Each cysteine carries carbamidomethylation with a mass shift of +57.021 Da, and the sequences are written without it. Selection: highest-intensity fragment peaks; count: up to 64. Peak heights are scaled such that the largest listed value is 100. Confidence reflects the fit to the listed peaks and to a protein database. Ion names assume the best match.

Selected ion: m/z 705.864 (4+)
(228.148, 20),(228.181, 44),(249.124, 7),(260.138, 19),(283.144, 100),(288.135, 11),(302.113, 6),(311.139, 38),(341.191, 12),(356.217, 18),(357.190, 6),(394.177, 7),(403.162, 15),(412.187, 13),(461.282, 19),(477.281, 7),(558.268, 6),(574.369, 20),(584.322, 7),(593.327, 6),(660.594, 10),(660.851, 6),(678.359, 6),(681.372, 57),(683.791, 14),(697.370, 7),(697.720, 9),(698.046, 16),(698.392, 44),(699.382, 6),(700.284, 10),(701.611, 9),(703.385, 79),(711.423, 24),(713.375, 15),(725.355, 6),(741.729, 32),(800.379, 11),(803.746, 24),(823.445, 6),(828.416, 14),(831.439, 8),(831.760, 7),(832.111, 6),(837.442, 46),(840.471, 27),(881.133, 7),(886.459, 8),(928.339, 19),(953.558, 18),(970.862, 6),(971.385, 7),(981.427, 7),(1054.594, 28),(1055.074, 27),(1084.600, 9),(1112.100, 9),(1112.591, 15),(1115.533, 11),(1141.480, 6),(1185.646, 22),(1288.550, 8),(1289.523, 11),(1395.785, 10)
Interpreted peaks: 283.14 a2, 703.39 y18^3, 837.44 y21^3, 698.39 y12^2, 311.14 b2, 741.73 y19^3, 1054.59 y18^2, 840.47 y7, 803.75 y20^3, 711.42 y6, 1185.65 y10, 574.37 y5, 461.28 y4, 260.14 TW-CO internal, 953.56 y8, 356.22 y6^2, 403.16 TWD internal, 713.38 PSRFPQ internal, 412.19 b3, 1115.53 b18-NH3^2, 288.14 TW internal, 1395.79 y12, 1112.10 y19^2, 1084.60 y9, 701.61 precursor-NH3^4, 886.46 y22^3, 477.28 y8^2, 394.18 b3-H2O, 584.32 y10-H2O^2, 249.12 FT internal, 593.33 y10^2, 823.45 y7-NH3, 302.11 WD internal
Proposed sequence: YFTWDPSRFPQPLTMLEHLASKR
Confidence: 0.99
Modifications: none; Calculated monoisotopic mass: 2819.4217 Da; Explained intensity: 65%; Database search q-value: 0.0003; From protein: Neutral alpha-glucosidase AB (GANAB, F7C4H8)

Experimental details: The origin of the sample is Equus caballus. Sample conditions: material: seminal plasma. Peptides were produced with trypsin as the protease. Instrument: Q Exactive HF (fragmentation by HCD).